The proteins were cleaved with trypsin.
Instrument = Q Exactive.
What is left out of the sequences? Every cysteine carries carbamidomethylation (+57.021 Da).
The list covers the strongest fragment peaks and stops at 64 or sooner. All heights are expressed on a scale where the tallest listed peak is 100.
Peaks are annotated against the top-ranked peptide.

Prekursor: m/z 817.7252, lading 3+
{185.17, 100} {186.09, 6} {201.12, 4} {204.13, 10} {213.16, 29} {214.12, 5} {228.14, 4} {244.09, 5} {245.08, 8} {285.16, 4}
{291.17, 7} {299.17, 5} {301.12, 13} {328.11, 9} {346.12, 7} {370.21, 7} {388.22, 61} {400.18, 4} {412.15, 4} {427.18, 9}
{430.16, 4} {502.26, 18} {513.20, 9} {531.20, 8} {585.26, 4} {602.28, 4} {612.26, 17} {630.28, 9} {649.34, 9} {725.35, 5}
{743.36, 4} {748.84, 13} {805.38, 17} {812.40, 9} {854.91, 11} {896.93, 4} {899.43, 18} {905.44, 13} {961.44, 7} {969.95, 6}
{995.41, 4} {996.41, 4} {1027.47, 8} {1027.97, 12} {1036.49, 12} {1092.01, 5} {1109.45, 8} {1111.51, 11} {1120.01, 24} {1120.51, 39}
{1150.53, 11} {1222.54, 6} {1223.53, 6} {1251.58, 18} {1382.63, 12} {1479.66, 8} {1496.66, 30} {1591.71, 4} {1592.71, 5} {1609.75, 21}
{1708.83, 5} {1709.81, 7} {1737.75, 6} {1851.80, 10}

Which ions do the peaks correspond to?
204.13 y2 +GK, 291.17 y3 +S, 388.22 y4 +P, 502.26 y5 +N, 812.40 y7 +YF, 899.43 y8 +S, 1036.49 y9 +H, 1150.53 y10 +N, 1251.58 y11 +T, 1382.63 y12 +M, 1496.66 y13 +N, 748.84 y13++, 1609.75 y14 +I, 805.38 y14++, 1708.83 y15 +V, 854.91 y15++, 905.44 y16++ +T, 969.95 y17++ +E, 1027.47 y18++ +D, 1120.01 y21++ +GGA, 213.16 b2 +LV, 743.36 b8, 370.21 y4-H2O, 1592.71 y14-NH3, 896.93 y16-NH3++, 961.44 y17-NH3++, 725.35 b8-H2O, 185.17 a2, 186.09 int(GGA), 201.12 int(TV), 214.12 int(VGG), 228.14 int(IN), 244.09 int(GAD), 245.08 int(DE), 285.16 int(VGGA), 301.12 int(GGAD), 328.11 int(DET-H2O), 346.12 int(DET), 1027.97 y18++ isotope, 1120.51 y21++ isotope

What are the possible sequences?
LVGGADETVINMTNHSYFNPSGK
Certainty: 99%